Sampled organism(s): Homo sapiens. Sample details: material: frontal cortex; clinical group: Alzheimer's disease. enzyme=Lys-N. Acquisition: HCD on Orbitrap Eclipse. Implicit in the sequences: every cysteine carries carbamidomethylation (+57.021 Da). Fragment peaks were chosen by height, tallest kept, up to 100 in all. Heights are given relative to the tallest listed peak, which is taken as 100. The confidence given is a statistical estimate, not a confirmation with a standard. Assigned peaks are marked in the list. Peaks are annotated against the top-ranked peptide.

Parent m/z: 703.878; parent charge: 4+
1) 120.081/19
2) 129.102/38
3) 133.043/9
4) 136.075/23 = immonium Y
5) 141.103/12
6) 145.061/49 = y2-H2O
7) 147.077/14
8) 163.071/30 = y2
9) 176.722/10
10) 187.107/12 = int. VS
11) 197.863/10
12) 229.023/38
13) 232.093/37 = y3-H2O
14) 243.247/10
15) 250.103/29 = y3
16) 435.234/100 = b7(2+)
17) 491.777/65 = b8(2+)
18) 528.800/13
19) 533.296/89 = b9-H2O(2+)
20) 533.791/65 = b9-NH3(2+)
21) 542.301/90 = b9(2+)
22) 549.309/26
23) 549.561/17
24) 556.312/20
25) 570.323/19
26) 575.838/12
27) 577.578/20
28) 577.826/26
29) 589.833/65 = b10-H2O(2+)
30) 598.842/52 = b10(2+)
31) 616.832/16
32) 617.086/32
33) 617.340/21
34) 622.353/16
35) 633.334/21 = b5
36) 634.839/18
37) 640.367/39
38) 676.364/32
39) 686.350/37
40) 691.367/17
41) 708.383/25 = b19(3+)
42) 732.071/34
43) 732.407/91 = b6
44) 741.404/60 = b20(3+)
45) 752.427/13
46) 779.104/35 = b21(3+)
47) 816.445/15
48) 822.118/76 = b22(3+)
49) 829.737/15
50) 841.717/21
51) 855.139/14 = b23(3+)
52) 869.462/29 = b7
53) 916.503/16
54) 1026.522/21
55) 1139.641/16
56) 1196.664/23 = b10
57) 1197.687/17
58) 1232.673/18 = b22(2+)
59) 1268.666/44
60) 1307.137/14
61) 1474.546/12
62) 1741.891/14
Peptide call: RYAEIVHLTLPDGTKRSGQVLEVSGS
Confidence: good, 90%
Competing matches: none
Mods: none
Elemental formula: C122H202N36O40
From protein: V-type proton ATPase subunit B, brain isoform (ATP6V1B2, P21281)
Precursor neutral mass: 2811.483 Da
Residues the ladder does not order: R1-I5, P11-Q19, G25-S26